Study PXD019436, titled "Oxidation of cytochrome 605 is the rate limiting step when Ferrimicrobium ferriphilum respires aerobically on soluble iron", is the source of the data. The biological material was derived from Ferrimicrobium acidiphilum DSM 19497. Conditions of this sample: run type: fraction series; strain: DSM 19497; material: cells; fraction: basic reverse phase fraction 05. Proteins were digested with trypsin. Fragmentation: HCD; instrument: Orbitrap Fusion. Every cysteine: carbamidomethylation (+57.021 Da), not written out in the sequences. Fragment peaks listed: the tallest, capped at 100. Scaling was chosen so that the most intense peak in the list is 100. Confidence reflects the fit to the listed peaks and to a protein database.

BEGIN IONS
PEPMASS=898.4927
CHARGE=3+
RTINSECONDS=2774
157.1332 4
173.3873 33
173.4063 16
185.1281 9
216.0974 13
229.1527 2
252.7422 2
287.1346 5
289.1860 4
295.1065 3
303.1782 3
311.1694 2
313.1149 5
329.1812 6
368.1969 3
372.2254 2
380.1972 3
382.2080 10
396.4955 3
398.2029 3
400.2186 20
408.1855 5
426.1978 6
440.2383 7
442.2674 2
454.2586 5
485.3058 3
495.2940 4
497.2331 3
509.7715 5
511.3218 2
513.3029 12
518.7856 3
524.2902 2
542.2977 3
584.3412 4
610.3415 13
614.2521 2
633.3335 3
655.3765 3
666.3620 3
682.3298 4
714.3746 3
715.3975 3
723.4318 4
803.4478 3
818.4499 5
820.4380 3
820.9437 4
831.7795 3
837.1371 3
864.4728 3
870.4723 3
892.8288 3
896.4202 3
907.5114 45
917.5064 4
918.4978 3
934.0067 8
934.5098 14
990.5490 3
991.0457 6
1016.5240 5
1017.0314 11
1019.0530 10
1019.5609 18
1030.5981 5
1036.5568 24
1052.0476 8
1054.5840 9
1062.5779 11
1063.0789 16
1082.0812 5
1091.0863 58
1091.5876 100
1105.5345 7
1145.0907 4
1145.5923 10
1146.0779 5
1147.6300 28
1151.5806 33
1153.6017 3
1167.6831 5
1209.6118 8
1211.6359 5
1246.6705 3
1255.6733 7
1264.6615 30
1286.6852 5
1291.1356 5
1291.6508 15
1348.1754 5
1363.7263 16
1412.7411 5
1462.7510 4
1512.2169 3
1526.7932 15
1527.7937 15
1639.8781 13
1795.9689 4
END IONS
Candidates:
#1 LASQIGSGLAGVLYVLDEPSIGLHQR (99%)
PTMs: none; Monoisotopic mass: 2692.4548 Da; Share of listed intensity explained: 69%; Bonds covered: 19 of 25; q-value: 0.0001; Taxon: Ferrimicrobium acidiphilum; Observed mass: 2692.456 Da; Residues whose order the peaks leave open: L1-A2, S3-Q4, G11-V12, P19-S20, G22-L23, Q25-R26
Fragment matches: 157.1332: a2, 185.1281: b2, 216.0974: internal-SQ, 287.1346: internal-ASQ, 303.1782: y2, 311.1694: internal-SQI-H2O, 329.1812: internal-SQI, 372.2254: a4, 382.2080: b4-H2O, 400.2186: b4, 440.2383: y3, 454.2586: y8(2+), 485.3058: a5, 495.2940: b5-H2O, 509.7715: y9-H2O(2+), 513.3029: b5, 518.7856: y9(2+), 610.3415: y5, 714.3746: b8, 723.4318: y6, 820.4380: y14(2+), 820.9437: y14(2+) iso1, 907.5114: y8, 934.0067: y17(2+), 934.5098: y17(2+) iso1, 990.5490: y18(2+), 991.0457: y18(2+) iso1, 1019.0530: y19(2+), 1019.5609: y19(2+) iso1, 1036.5568: y9, 1054.5840: b12, 1062.5779: y20(2+), 1063.0789: y20(2+) iso1, 1082.0812: y21-H2O(2+), 1091.0863: y21(2+), 1091.5876: y21(2+) iso1, 1147.6300: y22(2+), 1151.5806: y10, 1167.6831: b13, 1264.6615: y11, 1363.7263: y12, 1526.7932: y13, 1527.7937: y13 iso1, 1639.8781: y14, 1795.9689: y16